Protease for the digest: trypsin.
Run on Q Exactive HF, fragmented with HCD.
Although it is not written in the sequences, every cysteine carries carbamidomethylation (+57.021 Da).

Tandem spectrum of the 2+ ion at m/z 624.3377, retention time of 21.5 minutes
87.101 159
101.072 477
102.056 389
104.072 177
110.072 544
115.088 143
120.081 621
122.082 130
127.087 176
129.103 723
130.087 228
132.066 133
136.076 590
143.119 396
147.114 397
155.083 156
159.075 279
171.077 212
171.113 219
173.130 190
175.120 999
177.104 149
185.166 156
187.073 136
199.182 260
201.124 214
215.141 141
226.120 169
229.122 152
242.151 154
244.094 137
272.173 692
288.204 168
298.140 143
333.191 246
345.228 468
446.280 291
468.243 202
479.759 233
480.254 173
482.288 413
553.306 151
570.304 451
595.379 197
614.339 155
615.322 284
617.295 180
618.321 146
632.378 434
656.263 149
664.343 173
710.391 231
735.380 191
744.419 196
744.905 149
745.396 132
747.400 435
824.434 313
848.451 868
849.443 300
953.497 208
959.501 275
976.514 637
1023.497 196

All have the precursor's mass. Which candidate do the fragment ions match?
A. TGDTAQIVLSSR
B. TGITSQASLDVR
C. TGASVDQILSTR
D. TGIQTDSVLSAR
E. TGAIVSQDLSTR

Candidate D, TGIQTDSVLSAR.

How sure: firm
Labelled peaks:
immonium Q	101.072
b2	159.075
y1	175.120
y3	333.191
y4	446.280
y9-H2O++	479.759
y9-NH3++	480.254
precursor-H2O++	615.322
y6	632.378
y7	747.400
y8	848.451
y9	976.514